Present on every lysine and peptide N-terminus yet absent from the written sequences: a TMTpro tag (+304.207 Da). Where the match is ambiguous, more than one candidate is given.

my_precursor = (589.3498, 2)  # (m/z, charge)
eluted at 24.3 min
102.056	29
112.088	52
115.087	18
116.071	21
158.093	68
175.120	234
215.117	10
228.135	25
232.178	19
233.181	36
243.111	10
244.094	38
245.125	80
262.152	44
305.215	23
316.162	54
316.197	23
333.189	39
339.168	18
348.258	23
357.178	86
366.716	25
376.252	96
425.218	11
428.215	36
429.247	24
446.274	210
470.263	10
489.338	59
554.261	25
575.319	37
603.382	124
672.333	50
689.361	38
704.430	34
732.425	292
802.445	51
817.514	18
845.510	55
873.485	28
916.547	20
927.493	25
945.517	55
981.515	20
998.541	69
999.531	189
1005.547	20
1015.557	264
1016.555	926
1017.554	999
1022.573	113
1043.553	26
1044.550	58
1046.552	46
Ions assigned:
y1	175.120
y2	262.152
y3	333.189
y4	446.274
y5	575.319
y6	689.361
y7	802.445
b1	376.252
b2	489.338
b3	603.382
b4	732.425
b5	845.510
b6	916.547
y1-NH3	158.093
y2-NH3	245.125
y3-NH3	316.162
y4-NH3	429.247
y6-NH3	672.333
a1	348.258
a4	704.430
a5	817.514
internal LNE-H2O	339.168
internal LNE	357.178
internal NELA	428.215
internal LNEL	470.263
imm. E	102.056
imm. R-NH3	112.088
cleaved tag	305.215
Match: ALNELASR
Assignment confidence: 99%
Elemental formula: C44[13C]7H89N13[15N]2O16; Calculated monoisotopic mass: 1176.6787 Da; Precursor error: +5.4 ppm; Matched intensity: 38%; Backbone bonds with an ion: 7 of 7; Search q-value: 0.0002; Protein match: Laminin subunit alpha-5 (Lama5, Q61001); Organism: Mus musculus; Residues whose order the peaks leave open: none

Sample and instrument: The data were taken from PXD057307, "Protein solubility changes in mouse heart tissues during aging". The analysed material came from Mus musculus. The sample: material: heart tissue; fraction: 31. Proteins were cut into peptides with trypsin. Instrument: Q Exactive HF, HCD.